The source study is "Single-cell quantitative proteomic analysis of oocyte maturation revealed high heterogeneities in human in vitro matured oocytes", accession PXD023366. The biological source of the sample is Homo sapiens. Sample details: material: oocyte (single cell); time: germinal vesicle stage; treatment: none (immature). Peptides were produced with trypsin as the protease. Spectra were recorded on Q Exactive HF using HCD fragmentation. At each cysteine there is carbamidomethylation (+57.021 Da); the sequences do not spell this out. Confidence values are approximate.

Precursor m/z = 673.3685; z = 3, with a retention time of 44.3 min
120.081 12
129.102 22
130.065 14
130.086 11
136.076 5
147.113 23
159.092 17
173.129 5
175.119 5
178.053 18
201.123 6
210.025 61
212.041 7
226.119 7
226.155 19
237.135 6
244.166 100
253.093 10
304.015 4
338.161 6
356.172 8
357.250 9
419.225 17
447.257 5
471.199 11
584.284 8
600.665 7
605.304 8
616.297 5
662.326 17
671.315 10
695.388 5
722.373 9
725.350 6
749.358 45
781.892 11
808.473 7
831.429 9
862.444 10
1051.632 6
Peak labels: 147.113 [y1 +K], 244.166 [y2 +P], 357.250 [y3 +I], 1051.632 [y9], 600.665 [y16+++], 356.172 [b3 +AFH], 471.199 [b4 +D], 584.284 [b5 +I], 671.315 [b6 +S], 725.350 [b13++], 781.892 [b14++ +L], 831.429 [b15++ +V], 129.102 [y1-H2O], 130.086 [y1-NH3], 226.155 [y2-H2O], 338.161 [b3-H2O], 173.129 [int IS-CO], 201.123 [int IS], 226.119 [int PQ], 253.093 [int HD], 695.388 [int PTHFLV], 120.081 [immonium F]
Likeliest peptide: AFHDISPQAPTHFLVIPK, probability 0.99
Calculated monoisotopic mass: 2017.0785 Da; Mass error: +2.5 ppm; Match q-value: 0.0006; Protein match: Adenosine 5'-monophosphoramidase HINT1 (HINT1, P49773); Organism: Homo sapiens; Cleavage: one end was not made by the enzyme; Residues whose order the peaks leave open: A1-F2, P7-A9, P10-F13